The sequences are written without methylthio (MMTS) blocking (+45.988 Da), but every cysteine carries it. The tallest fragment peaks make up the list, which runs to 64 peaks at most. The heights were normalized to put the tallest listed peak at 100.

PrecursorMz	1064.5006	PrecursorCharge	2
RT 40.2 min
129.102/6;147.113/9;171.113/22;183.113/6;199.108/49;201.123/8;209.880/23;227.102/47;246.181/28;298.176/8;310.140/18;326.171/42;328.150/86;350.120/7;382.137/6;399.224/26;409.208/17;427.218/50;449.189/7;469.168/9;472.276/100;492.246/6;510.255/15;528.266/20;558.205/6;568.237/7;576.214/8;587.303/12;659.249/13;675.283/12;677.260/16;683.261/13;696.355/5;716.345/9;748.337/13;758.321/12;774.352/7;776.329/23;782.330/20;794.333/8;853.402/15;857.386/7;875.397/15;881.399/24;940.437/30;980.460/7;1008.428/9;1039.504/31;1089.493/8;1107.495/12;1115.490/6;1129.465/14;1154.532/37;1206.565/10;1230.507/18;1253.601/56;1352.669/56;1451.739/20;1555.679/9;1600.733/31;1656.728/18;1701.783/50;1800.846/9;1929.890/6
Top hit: TPEVTCVVVDVSHEDPEVK
Posterior probability: 0.99
Molecular formula: C90H146N22O33S2
Calculated monoisotopic mass: 2126.9864 Da
Mass error: +0.1 ppm
Explained intensity: 84%
Backbone bonds with an ion: 16 of 18
Matched peaks:
y4: 472.276
b3: 328.150
y11: 1253.601
y12: 1352.669
b4: 427.218
y15: 1701.783
b2: 199.108
internal PE: 227.102
internal PEV: 326.171
y10: 1154.532
y14: 1600.733
y9: 1039.504
y8: 940.437
y2: 246.181
a4: 399.224
b7: 776.329
a2: 171.113
y13: 1451.739
b5: 528.266
b15: 1656.728
b3-H2O: 310.140
b4-H2O: 409.208
b6: 677.260
b5-H2O: 510.255
y7: 853.402
b8: 875.397
b6-H2O: 659.249
a7: 748.337
y5: 587.303
internal PEVTCV: 675.283
b7-H2O: 758.321
internal SHED: 469.168
y6: 716.345
y1: 147.113
y16: 1800.846
internal VT: 201.123
internal PEVTC: 576.214
b10: 1089.493
internal VTC: 350.120
internal VTCV: 449.189
b8-H2O: 857.386
y1-H2O: 129.102
y17: 1929.890
internal HED: 382.137
internal VT-H2O: 183.113

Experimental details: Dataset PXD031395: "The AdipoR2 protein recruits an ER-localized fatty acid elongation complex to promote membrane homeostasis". The study covers Caenorhabditis elegans and Homo sapiens. Sample conditions: strain: HEK293; material: cells; extract: anti-HA immunoprecipitate; method: Q Exactive HF, HCD. Digestion of the proteins employed trypsin. Fragmentation: HCD.